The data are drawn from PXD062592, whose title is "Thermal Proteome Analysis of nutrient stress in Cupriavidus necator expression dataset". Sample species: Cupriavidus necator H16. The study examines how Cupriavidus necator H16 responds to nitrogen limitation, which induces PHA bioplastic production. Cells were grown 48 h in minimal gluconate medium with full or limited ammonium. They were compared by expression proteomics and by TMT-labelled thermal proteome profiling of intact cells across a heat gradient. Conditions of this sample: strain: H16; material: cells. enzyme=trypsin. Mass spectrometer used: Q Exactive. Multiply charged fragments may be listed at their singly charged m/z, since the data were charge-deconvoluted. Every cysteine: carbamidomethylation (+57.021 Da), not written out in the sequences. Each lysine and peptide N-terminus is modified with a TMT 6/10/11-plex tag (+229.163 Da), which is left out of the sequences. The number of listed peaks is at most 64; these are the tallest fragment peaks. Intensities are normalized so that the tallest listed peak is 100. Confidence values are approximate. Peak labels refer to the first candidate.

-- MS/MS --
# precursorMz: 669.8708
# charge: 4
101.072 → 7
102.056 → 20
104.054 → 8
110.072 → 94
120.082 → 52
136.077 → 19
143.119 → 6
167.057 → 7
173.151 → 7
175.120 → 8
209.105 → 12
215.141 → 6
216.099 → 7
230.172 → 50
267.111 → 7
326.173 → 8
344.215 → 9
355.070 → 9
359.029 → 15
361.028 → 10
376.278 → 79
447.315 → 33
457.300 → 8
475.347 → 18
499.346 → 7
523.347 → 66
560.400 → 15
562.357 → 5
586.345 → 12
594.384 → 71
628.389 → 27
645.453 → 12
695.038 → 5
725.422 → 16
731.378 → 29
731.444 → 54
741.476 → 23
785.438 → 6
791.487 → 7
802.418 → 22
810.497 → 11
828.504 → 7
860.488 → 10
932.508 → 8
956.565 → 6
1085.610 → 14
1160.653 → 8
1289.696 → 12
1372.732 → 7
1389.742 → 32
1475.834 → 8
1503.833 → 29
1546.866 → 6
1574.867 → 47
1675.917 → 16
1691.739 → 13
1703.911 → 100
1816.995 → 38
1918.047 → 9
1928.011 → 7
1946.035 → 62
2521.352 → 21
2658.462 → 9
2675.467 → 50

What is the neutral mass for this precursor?
Neutral mass: 2675.454 Da; formula: (m/z − 1.00728) × 4.

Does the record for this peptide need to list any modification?
No, there is none to report.

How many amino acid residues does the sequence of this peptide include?
17 residues in total.

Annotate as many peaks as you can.
1703.91 → b11
110.07 → imm(H)
376.28 → y1
594.38 → y3
523.35 → y2
1946.04 → b13
731.44 → y4
120.08 → imm(F)
230.17 → whole tag
1574.87 → b10
1817.00 → b12
1503.83 → b9
102.06 → imm(E)
1675.92 → a11
586.35 → b3
1289.70 → b7
209.11 → internal HA
860.49 → y5
344.22 → b1
1918.05 → a13
1160.65 → b6
457.30 → b2
1475.83 → a9
267.11 → internal EH
1372.73 → b8-H2O
215.14 → internal TL
1546.87 → a10
695.04 → b14^3+

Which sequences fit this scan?
NIECGKETLAELEHAFK
Match probability: 99%
Competing matches: none close

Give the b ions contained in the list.
b1, b2, b3, b6, b7, b9, b10, b11, b12, b13 and b14.